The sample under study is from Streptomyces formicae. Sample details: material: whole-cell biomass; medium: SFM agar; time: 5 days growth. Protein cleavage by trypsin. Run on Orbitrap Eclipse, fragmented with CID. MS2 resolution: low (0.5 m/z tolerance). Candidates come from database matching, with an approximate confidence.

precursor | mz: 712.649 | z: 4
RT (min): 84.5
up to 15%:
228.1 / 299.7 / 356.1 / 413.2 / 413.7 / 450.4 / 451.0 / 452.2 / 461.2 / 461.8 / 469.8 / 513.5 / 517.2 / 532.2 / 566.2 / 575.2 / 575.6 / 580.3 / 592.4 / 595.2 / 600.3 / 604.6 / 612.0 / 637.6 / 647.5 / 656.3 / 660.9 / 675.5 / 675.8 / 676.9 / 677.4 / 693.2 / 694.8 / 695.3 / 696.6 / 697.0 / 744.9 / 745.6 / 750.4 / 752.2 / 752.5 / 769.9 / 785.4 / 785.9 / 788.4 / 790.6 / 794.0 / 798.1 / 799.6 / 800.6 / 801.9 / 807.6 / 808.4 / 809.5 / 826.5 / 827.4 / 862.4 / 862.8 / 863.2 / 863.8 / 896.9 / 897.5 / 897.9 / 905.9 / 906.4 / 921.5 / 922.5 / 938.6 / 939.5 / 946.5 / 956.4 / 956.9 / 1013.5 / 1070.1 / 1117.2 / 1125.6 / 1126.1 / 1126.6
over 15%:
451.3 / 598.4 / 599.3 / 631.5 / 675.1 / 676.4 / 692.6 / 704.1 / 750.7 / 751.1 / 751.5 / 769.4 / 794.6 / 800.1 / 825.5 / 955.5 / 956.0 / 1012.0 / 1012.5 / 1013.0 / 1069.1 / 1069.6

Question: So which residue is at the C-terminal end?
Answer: The residue is lysine (K).

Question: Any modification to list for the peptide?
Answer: Yes, it bears a TMTpro tag on the N-terminus, a TMTpro tag on K6, oxidation on M16 and a TMTpro tag on K17.

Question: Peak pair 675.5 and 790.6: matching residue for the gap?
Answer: Peak-to-peak difference 115.1; matches aspartate (D), residue mass 115.0.

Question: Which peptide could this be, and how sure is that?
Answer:
1. [TMTpro]-ALEGDK[TMTpro]EWGESVLNLM[Oxidation]K[TMTpro] (very high)

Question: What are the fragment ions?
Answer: {"451.3": "y1", "598.4": "y2", "825.5": "y4", "413.2": "y4^2", "938.6": "y5", "469.8": "y5^2", "675.5": "b4", "790.6": "b5", "676.4": "b7^2", "769.4": "b8^2", "955.5": "b12^2", "1012.5": "b13^2", "1069.1": "b14^2", "808.4": "y4-17", "921.5": "y5-17", "452.2": "y1 M+1", "599.3": "y2 M+1", "809.5": "y4-17 M+1", "826.5": "y4 M+1", "922.5": "y5-17 M+1", "939.5": "y5 M+1"}

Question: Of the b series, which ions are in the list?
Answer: b4, b5, b7, b8, b12, b13 and b14.

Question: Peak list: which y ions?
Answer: y1, y2, y4 and y5.